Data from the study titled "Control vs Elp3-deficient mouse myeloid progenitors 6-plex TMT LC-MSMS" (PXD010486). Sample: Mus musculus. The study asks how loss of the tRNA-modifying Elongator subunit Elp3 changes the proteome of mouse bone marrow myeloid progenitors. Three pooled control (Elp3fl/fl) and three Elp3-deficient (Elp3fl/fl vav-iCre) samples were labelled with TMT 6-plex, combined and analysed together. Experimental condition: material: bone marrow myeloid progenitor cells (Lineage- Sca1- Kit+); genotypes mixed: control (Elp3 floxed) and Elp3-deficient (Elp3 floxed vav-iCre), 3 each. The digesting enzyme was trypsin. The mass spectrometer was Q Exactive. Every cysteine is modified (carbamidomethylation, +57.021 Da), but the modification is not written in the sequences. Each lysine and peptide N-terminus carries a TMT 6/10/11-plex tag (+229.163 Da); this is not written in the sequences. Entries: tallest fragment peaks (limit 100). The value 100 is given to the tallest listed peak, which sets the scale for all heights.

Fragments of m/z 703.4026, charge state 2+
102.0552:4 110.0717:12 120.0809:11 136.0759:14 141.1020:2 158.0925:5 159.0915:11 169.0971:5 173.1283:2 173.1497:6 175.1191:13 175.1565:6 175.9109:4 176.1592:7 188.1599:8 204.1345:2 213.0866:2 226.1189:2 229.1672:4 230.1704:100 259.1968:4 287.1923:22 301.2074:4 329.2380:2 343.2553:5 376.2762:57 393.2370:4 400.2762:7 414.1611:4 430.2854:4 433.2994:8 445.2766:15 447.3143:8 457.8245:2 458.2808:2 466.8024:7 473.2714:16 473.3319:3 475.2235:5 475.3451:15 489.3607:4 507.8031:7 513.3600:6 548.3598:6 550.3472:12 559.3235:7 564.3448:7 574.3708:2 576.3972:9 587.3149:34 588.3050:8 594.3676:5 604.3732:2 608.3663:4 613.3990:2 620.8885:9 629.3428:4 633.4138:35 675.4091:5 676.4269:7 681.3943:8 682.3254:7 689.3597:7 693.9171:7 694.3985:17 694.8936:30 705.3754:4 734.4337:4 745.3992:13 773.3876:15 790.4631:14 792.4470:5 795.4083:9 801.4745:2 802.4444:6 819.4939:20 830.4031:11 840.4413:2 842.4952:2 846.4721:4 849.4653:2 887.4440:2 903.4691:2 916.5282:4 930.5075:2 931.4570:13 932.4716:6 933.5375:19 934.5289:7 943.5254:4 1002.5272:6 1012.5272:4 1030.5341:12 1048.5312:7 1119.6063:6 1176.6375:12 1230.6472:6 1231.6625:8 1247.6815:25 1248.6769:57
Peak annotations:
y1	376.2762
y2	475.3451
y3	576.3972
y4	633.4138
y5	819.4939
y6	933.5375
y7	1119.6063
b1	287.1923
b2	473.2714
b3	587.3149
b4	773.3876
b6	931.4570
b7	1030.5341
b7-H2O	1012.5272
a1	259.1968
a2	445.2766
a3	559.3235
a4	745.3992
a6	903.4691
p-H2O^2	694.3985
p-NH3^2	694.8936
W immonium	159.0915
tag ion	230.1704
Best hit: GWNWGTVK
Probability correct: 0.99
PTMs: only the fixed ones
Molecular formula: C61[13C]8H102N14[15N]2O15
Calculated mass: 1404.7920 Da
Precursor error: -0.9 ppm
Matched intensity: 48%
Backbone bonds with an ion: 7 of 7
From protein: FACT complex subunit SSRP1 (Ssrp1, Q08943)
Residues: 106-113
Neutral mass: 1404.791 Da
Residues the ladder does not order: none